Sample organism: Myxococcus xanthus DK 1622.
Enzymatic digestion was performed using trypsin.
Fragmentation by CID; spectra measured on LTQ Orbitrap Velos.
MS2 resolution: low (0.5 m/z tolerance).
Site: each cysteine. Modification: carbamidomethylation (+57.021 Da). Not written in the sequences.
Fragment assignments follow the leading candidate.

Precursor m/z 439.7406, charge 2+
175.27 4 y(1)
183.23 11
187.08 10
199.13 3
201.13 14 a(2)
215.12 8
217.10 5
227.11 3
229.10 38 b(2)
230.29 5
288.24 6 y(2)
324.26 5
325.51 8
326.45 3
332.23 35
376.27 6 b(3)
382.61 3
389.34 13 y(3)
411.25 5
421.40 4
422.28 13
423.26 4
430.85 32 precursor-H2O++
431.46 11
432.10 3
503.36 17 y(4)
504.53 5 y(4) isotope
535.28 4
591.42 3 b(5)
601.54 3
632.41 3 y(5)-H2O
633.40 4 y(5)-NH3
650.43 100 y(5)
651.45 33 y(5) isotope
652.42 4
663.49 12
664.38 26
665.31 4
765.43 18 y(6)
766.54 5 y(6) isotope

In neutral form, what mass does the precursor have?
Mass (neutral) 877.467 Da, computed as (m/z − 1.00728) × 2.

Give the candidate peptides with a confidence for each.
  LDFNTLR	0.99

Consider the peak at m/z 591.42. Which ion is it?
The annotation at m/z 591.42 is b(5), which stands for the first 5 residues (LDFNT), charge 1+.

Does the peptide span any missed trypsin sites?
There are none.